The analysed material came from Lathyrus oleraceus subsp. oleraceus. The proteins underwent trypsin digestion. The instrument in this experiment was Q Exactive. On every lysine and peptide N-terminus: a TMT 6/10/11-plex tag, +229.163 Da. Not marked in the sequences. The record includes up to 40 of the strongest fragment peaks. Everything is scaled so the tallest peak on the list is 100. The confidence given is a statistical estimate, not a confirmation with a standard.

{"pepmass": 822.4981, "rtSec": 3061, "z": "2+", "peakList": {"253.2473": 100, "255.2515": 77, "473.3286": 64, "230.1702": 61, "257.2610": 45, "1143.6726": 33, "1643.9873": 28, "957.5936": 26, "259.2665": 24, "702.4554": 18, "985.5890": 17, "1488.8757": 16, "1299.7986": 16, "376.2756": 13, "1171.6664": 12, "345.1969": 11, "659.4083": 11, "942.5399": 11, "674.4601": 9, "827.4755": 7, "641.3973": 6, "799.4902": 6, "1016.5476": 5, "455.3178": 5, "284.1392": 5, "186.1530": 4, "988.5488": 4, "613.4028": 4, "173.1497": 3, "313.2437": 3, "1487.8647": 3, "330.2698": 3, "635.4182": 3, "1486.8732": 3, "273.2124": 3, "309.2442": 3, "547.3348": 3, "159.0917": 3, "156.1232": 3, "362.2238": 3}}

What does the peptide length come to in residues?
7 residues.

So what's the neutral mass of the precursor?
1642.982 Da, from (m/z − 1.00728) × 2.

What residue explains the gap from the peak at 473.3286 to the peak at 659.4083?
A difference of 186.0797 is observed; it matches tryptophan (W), residue mass 186.0793.

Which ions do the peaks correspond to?
159.09 (imm(W)); 230.17 (whole tag); 345.20 (b1); 376.28 (y1); 455.32 (y2-H2O); 473.33 (y2); 641.40 (y3-H2O); 659.41 (y3); 674.46 (a2); 702.46 (b2); 827.48 (y4-H2O); 942.54 (y5); 957.59 (a4); 985.59 (b4); 1143.67 (a5); 1171.67 (b5); 1299.80 (y6); 1643.99 (precursor)

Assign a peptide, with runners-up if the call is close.
DKPWWPK - almost certain, 99%

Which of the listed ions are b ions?
b1, b2, b4 and b5.

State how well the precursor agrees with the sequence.
The expected m/z is 822.4975, making the error +0.8 ppm.

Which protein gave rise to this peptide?
Seed linoleate 9S-lipoxygenase-2 (LOX1.2, P14856, Pisum sativum), residues 688 to 694 (not unique: other genes encoding it, 6).

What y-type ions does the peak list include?
y1, y2, y3, y5 and y6.